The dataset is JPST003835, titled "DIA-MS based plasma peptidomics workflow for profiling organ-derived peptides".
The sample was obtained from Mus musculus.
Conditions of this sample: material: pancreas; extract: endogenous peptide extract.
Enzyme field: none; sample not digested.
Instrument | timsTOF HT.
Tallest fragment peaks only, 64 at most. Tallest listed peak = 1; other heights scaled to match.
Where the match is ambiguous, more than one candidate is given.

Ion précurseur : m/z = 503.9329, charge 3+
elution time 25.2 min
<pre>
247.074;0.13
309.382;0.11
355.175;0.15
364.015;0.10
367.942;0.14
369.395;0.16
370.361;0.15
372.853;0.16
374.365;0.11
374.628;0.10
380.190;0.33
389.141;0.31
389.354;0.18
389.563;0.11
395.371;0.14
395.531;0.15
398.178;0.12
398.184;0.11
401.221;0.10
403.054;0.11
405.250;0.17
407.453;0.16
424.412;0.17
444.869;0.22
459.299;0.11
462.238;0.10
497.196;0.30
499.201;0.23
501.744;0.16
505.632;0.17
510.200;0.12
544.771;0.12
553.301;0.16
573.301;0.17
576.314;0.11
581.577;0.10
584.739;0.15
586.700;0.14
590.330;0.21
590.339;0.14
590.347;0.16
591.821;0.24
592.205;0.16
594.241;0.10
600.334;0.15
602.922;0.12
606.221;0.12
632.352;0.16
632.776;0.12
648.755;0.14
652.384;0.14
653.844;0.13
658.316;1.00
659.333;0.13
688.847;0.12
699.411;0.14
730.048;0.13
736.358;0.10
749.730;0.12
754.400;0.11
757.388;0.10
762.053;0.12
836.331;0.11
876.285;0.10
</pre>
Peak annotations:
* 398.184 = y3-H2O
* 405.250 = b3
* 573.301 = b5-NH3
* 590.330 = b5
* 658.316 = y5
* 736.358 = b6-NH3
* 757.388 = y6
ID: KYIANYVLEHPY, probability 0.90
PTMs: none | Monoisotopic mass: 1508.7664 Da | Precursor error: +6.9 ppm | Explained intensity: 18% | Bonds covered: 4 of 11 | From protein: Carboxypeptidase B (Cpb1, B2RS76) | Location: 404-415 | Protein's organism: Mus musculus | Precursor neutral mass: 1508.777 Da | Order not fixed by the main ion series: K1-I3, A4-N5, L8-Y12